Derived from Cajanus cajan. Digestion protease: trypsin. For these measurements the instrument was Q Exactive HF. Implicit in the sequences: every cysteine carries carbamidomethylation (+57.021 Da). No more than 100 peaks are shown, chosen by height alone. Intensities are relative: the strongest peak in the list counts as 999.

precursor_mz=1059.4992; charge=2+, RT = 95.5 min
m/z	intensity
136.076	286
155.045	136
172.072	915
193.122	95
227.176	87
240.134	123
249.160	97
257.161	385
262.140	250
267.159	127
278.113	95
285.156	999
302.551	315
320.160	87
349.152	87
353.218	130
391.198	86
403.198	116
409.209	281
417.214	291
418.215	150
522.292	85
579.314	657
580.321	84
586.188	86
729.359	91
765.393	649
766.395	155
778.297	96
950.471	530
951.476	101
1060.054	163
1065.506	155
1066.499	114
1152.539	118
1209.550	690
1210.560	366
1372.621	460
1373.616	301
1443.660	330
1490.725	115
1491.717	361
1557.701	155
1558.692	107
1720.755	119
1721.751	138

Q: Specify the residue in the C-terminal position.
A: Lysine, written K.

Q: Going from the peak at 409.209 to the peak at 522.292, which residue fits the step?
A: The peaks are 113.083 apart, matching leucine or isoleucine (L/I) with residue mass 113.084.

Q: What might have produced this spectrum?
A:
  GNILYNAYGSN[+0.9840]GQWGLFDK (confidence 0.99)

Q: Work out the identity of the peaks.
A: 285.156 -> b3, 172.072 -> b2, 1209.550 -> y11, 579.314 -> y5, 765.393 -> y6, 950.471 -> y8, 1372.621 -> y12, 257.161 -> a3, 1210.560 -> y11 isotope, 1443.660 -> y13, 1373.616 -> y12 isotope, 136.076 -> Y immonium, 409.209 -> y3, 262.140 -> y2, 1557.701 -> y14, 766.395 -> y6 isotope, 1065.506 -> y9, 1721.751 -> y15 isotope, 155.045 -> b2-17, 1720.755 -> y15, 1152.539 -> y10, 1558.692 -> y14 isotope, 951.476 -> y8 isotope, 278.113 -> internal YN, 729.359 -> b7-17, 227.176 -> internal IL, 349.152 -> internal YNA, 391.198 -> y3-18, 522.292 -> y4, 580.321 -> y5 isotope

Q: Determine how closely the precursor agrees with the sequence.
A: Calc. m/z 1059.5000, error -0.7 ppm.

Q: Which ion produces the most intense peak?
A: m/z 285.156, ion b3, the first 3 residues (GNI), charge 1+.